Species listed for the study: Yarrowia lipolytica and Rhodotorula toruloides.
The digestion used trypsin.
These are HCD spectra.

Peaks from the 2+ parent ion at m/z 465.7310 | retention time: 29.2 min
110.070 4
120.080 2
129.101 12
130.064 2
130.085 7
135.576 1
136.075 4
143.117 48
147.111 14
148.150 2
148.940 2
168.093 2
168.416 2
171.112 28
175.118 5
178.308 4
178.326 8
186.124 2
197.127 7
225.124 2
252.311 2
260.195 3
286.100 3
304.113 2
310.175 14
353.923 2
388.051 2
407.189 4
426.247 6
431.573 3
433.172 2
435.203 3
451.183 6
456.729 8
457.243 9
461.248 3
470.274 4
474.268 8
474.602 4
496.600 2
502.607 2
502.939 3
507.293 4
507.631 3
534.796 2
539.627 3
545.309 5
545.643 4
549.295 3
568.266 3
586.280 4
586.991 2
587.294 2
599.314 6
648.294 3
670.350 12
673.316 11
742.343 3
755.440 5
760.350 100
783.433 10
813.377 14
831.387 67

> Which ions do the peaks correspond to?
{"immonium F": 120.080, "y1-18": 129.101, "y1-17": 130.085, "immonium Y": 136.075, "a2": 143.117, "y1": 147.111, "b2": 171.112, "SSE-18 internal": 286.100, "SSE internal": 304.113, "y2": 310.175, "y7-18^2+": 407.189, "SSEF internal": 451.183, "precursor-18^2+": 456.729, "y3": 457.243, "y4-18": 568.266, "y4": 586.280, "y5": 673.316, "y6-18": 742.343, "y6": 760.350, "y7-18": 813.377, "y7": 831.387}

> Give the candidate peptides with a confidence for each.
VASSEFYK
Est. probability: 0.99